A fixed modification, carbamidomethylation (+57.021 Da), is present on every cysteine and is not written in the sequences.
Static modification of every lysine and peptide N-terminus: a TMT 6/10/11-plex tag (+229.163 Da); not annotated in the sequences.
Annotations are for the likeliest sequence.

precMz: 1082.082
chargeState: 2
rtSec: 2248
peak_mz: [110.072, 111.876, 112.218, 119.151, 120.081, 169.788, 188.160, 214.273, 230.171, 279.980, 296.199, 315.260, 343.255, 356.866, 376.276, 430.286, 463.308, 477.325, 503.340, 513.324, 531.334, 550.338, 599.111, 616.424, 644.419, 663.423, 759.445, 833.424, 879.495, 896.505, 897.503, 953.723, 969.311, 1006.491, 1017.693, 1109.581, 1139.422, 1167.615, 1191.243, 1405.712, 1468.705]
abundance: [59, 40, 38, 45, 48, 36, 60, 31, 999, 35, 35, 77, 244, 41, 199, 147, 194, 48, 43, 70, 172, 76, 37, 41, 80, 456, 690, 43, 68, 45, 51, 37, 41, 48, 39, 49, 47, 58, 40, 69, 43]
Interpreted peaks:
376.28,y1
463.31,y2
550.34,y3
663.42,y4
879.50,y6
1109.58,y8
343.26,b1
430.29,b2
531.33,b3
644.42,b4
759.45,b5
896.51,b6
513.32,b3-H2O
315.26,a1
503.34,a3
616.42,a4
110.07,immonium H
230.17,whole tag
897.50,b6 iso1
Plausible peptides:
- LSTLDHTGTETDLSSK (confidence 0.99)
PTMs: only the fixed ones; Theoretical neutral mass: 2162.1472 Da; Intensity explained: 80%; Bonds covered: 12 of 15; Order not fixed by the main ion series: T7-G8, T9-E10, T11-D12

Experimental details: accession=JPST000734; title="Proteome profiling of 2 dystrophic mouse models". Origin (species): Mus musculus. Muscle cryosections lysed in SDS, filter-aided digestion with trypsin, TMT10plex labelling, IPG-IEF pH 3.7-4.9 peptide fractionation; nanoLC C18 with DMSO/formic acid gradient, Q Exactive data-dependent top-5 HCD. Recorded for this sample: strain: C57BL/6 background; material: tibialis anterior muscle; health: mixed: healthy and Duchenne muscular dystrophy models; time: 80 weeks of age; multiplexed genotypes: wild type, mdx, mdx52 (3 mice each); fraction: IEF fraction 46. enzyme=trypsin. Fragmentation by HCD; spectra measured on Q Exactive.